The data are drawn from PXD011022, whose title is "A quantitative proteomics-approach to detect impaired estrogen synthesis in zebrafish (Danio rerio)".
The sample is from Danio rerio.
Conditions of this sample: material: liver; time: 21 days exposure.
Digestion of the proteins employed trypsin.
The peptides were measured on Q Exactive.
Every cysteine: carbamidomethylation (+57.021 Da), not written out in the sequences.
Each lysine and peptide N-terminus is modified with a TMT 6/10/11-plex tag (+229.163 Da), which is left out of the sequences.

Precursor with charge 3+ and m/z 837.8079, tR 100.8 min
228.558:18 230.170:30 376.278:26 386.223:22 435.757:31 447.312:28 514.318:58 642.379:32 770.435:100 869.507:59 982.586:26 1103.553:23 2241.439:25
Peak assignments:
230.170 → cleaved tag
376.278 → y1
447.312 → y2
514.318 → b3
642.379 → b4
770.435 → b5
869.507 → b6
982.586 → b7
1103.553 → y9
Possible sequences:
  QGVQQVLVLITGGPSQDDAK (high)
Theoretical neutral mass: 2510.4110 Da; Source protein: Uncharacterized protein col6a3 isoform X1 (col6a3, A0AC58GGD6); Location: 541-560; Observed mass: 2510.402 Da; Stretches of unproven order: Q1-V3, V8-T11, G12-D18